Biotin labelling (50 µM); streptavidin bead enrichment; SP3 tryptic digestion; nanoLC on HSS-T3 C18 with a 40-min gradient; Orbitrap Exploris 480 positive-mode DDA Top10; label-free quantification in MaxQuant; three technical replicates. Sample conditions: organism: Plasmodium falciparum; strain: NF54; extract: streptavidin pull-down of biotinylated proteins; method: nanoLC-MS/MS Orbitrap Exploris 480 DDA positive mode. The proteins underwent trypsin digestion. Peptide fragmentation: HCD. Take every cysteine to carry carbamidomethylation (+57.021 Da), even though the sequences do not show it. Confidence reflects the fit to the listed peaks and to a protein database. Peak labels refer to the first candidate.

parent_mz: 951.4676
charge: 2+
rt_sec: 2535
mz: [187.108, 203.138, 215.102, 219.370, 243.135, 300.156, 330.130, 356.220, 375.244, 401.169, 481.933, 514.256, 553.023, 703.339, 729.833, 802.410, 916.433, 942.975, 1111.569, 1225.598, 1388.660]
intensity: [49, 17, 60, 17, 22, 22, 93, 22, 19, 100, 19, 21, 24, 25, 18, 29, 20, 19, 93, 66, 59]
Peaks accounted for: 1111.57 = y9, 1225.60 = y10, 1388.66 = y11, 215.10 = b2, 330.13 = b3, 401.17 = b4, 514.26 = b5, 187.11 = a2, 300.16 = internal DAL
Peptide: DVDALYNPLSEFEVYK
Probability: 90%
Competing matches: -
Mods: none; Molecular formula: C88H128N18O29; Monoisotopic mass: 1900.9095 Da; Error: +5.9 ppm; Cleavages seen: 6 of 15; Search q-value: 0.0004; Precursor neutral mass: 1900.921 Da; Order not fixed by the main ion series: D1-V2, P8-K16